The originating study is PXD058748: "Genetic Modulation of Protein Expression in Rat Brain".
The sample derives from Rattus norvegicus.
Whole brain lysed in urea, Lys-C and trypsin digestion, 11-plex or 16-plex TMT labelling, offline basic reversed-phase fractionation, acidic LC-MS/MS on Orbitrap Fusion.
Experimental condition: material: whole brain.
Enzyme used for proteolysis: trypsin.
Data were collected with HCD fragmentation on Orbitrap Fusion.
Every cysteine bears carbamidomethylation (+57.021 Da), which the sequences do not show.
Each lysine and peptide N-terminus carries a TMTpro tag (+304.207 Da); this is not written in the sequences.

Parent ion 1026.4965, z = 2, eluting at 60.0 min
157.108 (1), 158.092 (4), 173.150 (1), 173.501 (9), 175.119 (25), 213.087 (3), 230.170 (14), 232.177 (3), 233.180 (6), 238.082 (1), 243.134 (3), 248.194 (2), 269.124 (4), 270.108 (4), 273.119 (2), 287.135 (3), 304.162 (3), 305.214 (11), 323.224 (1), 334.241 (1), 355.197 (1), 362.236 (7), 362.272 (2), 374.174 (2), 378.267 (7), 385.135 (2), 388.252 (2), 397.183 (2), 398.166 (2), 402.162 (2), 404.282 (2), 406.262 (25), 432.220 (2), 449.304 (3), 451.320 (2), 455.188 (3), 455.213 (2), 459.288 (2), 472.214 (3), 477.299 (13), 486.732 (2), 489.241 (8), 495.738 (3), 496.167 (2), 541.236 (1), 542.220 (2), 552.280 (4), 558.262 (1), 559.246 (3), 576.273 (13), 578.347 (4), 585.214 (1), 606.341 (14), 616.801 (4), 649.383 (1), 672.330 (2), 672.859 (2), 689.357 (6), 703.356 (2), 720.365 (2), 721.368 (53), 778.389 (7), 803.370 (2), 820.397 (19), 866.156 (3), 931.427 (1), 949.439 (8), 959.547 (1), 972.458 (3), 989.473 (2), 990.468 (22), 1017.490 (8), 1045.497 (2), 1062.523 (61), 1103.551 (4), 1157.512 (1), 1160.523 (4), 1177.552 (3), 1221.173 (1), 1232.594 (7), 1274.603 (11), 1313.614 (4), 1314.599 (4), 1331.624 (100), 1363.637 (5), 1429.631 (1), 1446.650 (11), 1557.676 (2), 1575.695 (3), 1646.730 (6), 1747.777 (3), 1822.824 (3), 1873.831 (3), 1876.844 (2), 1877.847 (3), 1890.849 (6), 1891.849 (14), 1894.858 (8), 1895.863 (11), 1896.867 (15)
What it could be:
1. TAEDGPDLEMLSGQER [99%]
Mods: only the fixed ones; Calculated monoisotopic mass: 2050.9802 Da; Matched intensity: 76%; Bonds covered: 15 of 15; Protein: Peptidyl-prolyl cis-trans isomerase FKBP8 (Fkbp8, Q3B7U9); Observed mass: 2050.978 Da
Explained peaks: 175.12: y1; 304.16: y2; 432.22: y3; 489.24: y4; 576.27: y5; 689.36: y6; 820.40: y7; 949.44: y8; 1062.52: y9; 1177.55: y10; 1274.60: y11; 1331.62: y12; 1446.65: y13; 1575.70: y14; 1646.73: y15; 406.26: b1; 477.30: b2; 606.34: b3; 721.37: b4; 778.39: b5; 990.47: b7; 1103.55: b8; 1232.59: b9; 1363.64: b10; 157.11: y1-H2O; 158.09: y1-NH3; 287.14: y2-NH3; 472.21: y4-NH3; 558.26: y5-H2O; 559.25: y5-NH3; 672.33: y6-NH3; 803.37: y7-NH3; 931.43: y8-H2O; 1045.50: y9-NH3; 1160.52: y10-NH3; 1313.61: y12-H2O; 1314.60: y12-NH3; 1429.63: y13-NH3; 1557.68: y14-H2O; 459.29: b2-H2O; 703.36: b4-H2O; 972.46: b7-H2O; 378.27: a1; 449.30: a2; 578.35: a3; 1017.49: p-H2O²⁺; 213.09: int. PD; 243.13: int. LE; 270.11: int. DGP; 273.12: int. SGQ; 374.17: int. LEM; 385.14: int. DGPD; 402.16: int. SGQE; 455.21: int. PDLE; 305.21: whole tag